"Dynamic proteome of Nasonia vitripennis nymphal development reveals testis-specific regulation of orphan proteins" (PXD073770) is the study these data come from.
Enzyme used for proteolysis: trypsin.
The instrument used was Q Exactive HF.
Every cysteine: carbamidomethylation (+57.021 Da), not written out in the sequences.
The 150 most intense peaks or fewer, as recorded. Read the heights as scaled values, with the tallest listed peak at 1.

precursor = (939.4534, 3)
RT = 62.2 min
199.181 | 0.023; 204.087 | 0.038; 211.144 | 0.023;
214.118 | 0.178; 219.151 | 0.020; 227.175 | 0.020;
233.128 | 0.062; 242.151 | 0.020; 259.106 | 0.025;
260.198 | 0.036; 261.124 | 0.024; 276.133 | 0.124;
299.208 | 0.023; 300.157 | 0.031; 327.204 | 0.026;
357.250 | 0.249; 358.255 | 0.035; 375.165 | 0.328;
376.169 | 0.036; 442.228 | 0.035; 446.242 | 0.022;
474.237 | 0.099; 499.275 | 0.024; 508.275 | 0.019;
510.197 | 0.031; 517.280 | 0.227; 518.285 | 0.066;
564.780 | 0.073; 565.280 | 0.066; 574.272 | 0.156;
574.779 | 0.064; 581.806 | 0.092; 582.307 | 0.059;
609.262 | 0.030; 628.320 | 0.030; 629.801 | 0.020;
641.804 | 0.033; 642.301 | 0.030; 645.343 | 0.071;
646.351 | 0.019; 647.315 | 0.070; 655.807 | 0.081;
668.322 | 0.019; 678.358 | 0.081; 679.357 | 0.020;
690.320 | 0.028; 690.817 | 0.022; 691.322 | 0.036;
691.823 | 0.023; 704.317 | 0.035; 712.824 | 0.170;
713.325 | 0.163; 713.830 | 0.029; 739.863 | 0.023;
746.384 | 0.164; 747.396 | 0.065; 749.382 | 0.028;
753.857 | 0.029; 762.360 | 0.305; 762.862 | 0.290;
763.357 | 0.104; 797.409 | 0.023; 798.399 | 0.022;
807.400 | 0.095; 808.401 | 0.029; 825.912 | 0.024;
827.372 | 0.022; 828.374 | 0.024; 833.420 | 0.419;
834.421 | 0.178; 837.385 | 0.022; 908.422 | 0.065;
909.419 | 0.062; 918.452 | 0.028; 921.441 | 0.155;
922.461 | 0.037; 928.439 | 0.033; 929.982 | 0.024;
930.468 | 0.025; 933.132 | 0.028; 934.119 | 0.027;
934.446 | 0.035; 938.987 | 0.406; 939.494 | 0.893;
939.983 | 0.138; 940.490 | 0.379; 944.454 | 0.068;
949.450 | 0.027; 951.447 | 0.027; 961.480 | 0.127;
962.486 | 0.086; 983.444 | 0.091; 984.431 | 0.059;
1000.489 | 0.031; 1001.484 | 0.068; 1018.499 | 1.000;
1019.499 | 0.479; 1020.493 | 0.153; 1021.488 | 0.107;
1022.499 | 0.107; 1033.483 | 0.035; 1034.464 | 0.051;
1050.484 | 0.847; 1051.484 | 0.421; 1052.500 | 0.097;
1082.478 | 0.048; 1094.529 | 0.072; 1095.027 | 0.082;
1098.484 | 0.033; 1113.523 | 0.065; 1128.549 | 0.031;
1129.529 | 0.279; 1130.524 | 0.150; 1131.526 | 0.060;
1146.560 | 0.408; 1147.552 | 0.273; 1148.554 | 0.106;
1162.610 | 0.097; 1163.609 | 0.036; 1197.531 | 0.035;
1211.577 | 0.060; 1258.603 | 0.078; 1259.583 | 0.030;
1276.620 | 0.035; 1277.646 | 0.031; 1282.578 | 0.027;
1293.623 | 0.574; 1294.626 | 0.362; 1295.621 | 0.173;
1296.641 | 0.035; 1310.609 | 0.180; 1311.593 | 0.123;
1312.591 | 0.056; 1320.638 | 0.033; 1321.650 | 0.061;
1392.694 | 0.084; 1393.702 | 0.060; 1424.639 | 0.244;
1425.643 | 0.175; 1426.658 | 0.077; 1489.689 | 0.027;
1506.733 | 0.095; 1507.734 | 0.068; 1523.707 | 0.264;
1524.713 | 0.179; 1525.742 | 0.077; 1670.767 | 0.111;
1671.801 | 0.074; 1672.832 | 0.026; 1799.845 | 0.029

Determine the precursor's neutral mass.
2815.338 Da, where the mass equals 3 times (m/z − 1.00728).

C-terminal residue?
It is lysine (K).

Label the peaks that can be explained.
260.198 is y2 +LK, 357.250 is y3 +P, 517.280 is y4 +C, 645.343 is y5 +Q, 746.384 is y6 +T, 833.420 is y7 +S, 961.480 is y8 +Q, 1018.499 is y9 +G, 1146.560 is y10 +Q, 1293.623 is y11 +F, 647.315 is y11^2, 1392.694 is y12 +V, 1506.733 is y13 +N, 214.118 is b3 +AAA, 327.204 is b4 +L, 442.228 is b5 +D, 678.358 is b7 +VH, 807.400 is b8 +E, 921.441 is b9 +N, 1050.484 is b10 +E, 574.272 is b11^2 +P, 1310.609 is b12 +Y, 655.807 is b12^2, 1424.639 is b13 +N, 712.824 is b13^2, 1523.707 is b14 +V, 762.360 is b14^2, 1670.767 is b15 +F, 928.439 is b17^2 +QG, 628.320 is y5-NH3, 944.454 is y8-NH3, 1000.489 is y9-H2O, 1001.484 is y9-NH3, 1128.549 is y10-H2O, 564.780 is y10-H2O^2, 1489.689 is y13-NH3, 1129.529 is b11-H2O, 704.317 is b13-NH3^2, 753.857 is b14-NH3^2, 827.372 is b15-NH3^2, 983.444 is b18-H2O^2, 299.208 is a4, 211.144 is int. PL, 233.128 is int. PY-CO, 261.124 is int. PY, 276.133 is int. FQ, 300.157 is int. ALD, 375.165 is int. PYN, 474.237 is int. PYNV, 510.197 is int. HENE, 358.255 is y3 13C, 376.169 is int. PYN 13C, 518.285 is y4 13C, 565.280 is y10-H2O^2 13C, 574.779 is b11^2 13C, 646.351 is y5 13C, 679.357 is b7 13C, 713.325 is b13^2 13C, 713.830 is b13^2 13C2, 762.862 is b14^2 13C, 763.357 is b14^2 13C2, 808.401 is b8 13C, 834.421 is y7 13C, 962.486 is y8 13C, 1019.499 is y9 13C, 1051.484 is b10 13C, 1130.524 is b11-H2O 13C, 1131.526 is b11-H2O 13C2, 1294.626 is y11 13C, 1295.621 is y11 13C2, 1393.702 is y12 13C, 1425.643 is b13 13C, 1426.658 is b13 13C2, 1507.734 is y13 13C, 1524.713 is b14 13C

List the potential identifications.
1) AAALDVHENEPYNVFQGQSTQCPLK (secure)

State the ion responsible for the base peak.
mz=1018.499; ion=y9; description=the last 9 residues (GQSTQCPLK), charge 1+

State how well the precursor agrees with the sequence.
Expected m/z 939.4485; deviation +5.3 ppm.